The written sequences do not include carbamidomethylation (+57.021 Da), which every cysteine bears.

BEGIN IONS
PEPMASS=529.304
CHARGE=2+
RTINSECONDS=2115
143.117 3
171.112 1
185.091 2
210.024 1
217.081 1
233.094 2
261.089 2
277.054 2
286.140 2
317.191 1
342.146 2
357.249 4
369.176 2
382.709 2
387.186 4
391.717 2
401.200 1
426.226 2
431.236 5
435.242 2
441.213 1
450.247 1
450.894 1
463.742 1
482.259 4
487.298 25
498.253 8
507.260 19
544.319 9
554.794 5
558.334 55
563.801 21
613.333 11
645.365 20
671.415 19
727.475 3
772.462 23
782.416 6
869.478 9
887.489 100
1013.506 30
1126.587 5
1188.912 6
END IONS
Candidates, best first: {"AVDTLAGIAAR": "high"}
Modifications: none
Matched intensity: 59%
Neutral mass: 1056.593 Da
Order taken from the database: A1-V2, G7-I8, A9-R11
Fragment ions:
a2	143.117
b2	171.112
int(DT)	217.081
b3	286.140
y3	317.191
b4-H2O	369.176
b4	387.186
int(DTLA)	401.200
y9-H2O^2	435.242
b5-H2O	482.259
y5	487.298
y6	558.334
y7	671.415
y8	772.462
y9-H2O	869.478
y9	887.489

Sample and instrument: Proteolysis: trypsin. The spectra were recorded on Q Exactive.